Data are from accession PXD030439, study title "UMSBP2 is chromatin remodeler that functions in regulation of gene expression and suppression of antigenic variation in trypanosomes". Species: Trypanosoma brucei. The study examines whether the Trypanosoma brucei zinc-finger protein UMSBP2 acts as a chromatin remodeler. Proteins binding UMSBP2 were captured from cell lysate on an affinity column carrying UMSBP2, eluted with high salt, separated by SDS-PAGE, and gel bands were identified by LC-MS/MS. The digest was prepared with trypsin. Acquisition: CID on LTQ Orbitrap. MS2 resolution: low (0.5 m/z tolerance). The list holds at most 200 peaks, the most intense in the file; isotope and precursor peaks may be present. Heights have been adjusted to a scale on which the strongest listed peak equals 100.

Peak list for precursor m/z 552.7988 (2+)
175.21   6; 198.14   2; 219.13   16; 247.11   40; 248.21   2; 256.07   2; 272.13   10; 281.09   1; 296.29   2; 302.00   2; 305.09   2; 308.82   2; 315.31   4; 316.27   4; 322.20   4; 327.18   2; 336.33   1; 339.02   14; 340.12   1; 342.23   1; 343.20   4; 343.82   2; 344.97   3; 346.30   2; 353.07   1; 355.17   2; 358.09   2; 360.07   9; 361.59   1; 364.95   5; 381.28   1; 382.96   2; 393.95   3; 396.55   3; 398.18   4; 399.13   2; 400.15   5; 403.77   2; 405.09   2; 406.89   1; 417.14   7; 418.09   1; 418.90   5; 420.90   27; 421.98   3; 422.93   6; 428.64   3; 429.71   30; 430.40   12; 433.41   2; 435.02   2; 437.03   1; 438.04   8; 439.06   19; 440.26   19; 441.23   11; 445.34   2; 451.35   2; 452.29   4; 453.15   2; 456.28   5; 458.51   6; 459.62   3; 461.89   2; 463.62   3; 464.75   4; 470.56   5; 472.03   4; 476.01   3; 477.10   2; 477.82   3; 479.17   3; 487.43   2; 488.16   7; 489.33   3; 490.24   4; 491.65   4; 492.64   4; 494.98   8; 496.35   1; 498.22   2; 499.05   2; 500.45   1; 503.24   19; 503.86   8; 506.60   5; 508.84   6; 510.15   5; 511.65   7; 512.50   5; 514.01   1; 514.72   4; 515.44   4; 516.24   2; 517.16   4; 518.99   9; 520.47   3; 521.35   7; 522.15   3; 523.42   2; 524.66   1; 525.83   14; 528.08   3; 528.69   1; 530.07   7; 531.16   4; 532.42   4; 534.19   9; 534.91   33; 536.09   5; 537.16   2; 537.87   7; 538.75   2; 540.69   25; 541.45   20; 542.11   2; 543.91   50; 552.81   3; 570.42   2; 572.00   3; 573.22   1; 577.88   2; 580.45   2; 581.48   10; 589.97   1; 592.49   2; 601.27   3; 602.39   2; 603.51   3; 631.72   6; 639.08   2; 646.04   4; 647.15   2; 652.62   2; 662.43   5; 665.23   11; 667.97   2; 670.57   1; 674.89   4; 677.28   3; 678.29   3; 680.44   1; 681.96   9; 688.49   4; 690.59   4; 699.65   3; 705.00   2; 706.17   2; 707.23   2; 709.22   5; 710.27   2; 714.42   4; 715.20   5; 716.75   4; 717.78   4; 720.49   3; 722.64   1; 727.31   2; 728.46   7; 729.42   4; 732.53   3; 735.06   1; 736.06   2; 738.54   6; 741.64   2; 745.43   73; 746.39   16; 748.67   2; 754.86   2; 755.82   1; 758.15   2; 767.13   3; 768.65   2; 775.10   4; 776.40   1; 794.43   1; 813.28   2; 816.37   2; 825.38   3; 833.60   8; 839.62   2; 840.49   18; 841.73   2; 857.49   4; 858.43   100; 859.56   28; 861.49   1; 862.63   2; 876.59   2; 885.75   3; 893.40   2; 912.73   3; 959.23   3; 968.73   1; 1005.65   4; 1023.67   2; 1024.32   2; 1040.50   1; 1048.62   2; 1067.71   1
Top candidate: VFLGM(ox)TPAPR, almost certain
Modifications: oxidation on M5
Formula: C50H81N13O13S
Monoisotopic mass: 1103.5798 Da
Matched intensity: 41%
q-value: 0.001
Protein's organism: Trypanosoma brucei
Residues whose order the peaks leave open: M5-T6, P9-R10
Explained peaks:
- a2+, 219.13
- b2+, 247.11
- y2+, 272.13
- y3+, 343.20
- b3+, 360.07
- b4+, 417.14
- b4+ 13C, 418.09
- y8-H2O++, 420.90
- y8++, 429.71
- y4+, 440.26
- y9++, 503.24
- precursor-H2O++, 543.91
- b6+, 665.23
- y7-H2O+, 727.31
- y7+, 745.43
- y7+ 13C, 746.39
- y8-H2O+, 840.49
- y8+, 858.43
- y8+ 13C, 859.56